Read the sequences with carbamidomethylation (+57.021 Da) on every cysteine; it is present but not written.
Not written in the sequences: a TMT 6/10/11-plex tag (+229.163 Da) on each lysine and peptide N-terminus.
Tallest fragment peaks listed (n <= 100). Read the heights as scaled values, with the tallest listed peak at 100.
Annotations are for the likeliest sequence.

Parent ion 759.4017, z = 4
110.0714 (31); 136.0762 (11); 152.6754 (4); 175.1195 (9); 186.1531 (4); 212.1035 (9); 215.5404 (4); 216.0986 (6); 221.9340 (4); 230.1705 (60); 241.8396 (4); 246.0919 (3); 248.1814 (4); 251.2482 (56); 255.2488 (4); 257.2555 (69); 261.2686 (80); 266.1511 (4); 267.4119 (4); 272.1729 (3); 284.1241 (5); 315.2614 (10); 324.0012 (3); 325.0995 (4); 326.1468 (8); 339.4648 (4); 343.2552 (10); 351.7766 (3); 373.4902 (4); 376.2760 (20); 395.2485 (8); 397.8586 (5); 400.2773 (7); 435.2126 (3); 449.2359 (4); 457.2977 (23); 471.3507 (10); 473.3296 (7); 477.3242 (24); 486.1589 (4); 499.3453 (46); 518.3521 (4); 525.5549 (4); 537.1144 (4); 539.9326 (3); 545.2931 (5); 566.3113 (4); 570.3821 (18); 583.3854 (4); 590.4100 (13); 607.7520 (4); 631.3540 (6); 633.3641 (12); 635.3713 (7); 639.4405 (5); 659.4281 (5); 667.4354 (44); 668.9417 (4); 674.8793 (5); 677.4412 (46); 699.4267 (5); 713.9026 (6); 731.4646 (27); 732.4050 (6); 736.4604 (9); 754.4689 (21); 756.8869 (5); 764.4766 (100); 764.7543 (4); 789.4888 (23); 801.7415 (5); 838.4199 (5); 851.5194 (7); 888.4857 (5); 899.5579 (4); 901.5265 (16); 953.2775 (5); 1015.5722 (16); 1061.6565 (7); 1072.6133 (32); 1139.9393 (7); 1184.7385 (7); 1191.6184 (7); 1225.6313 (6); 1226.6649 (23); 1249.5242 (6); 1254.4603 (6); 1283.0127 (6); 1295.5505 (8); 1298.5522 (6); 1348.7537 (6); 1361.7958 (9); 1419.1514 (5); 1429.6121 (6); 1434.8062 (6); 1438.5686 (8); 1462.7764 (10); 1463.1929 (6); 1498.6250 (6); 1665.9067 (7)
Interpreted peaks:
y1 +K 376.2760
y2 +T 477.3242
y3 +L 590.4100
y4 +S 677.4412
y5 +S 764.4766
y6 +H 901.5265
y7 +N 1015.5722
y9 +PN 1226.6649
b3 +KSD 789.4888
b3(2+) 395.2485
b6 +PAD 1072.6133
b8 +YL 1348.7537
b8(2+) 674.8793
b9 +N 1462.7764
y4-H2O 659.4281
a9 1434.8062
internal DPA 284.1241
internal NPN 326.1468
imm H 110.0714
imm Y 136.0762
intact tag 230.1705
Sequence: KSDPADYLNMTNPNNHSSLTK
Match probability: 99%
Modifications: only the fixed ones; Formula: C122[13C]12H215N32[15N]3O42S; Precursor error: -0.7 ppm; Intensity explained: 38%; Bonds covered: 12 of 20; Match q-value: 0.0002; Source protein: Protein phosphatase 1 regulatory subunit 32 (MGAL_10B083336, A0A8B6DUH0); Taxon: Mytilus galloprovincialis; Observed mass: 3033.578 Da; Residues whose order the peaks leave open: K1-D3, P4-D6, Y7-L8, M10-N12, P13-N14

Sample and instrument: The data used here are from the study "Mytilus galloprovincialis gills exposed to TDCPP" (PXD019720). Source organism: Mytilus galloprovincialis. Sample conditions: run type: fraction series; material: gills; mixed conditions: control, solvent control (acetone) and TDCPP 10 µg/L at 7 and 28 days; extract: high pH reversed-phase peptide fraction; fraction: fraction 7. Enzyme: trypsin. The mass spectrometer was LTQ Orbitrap Elite.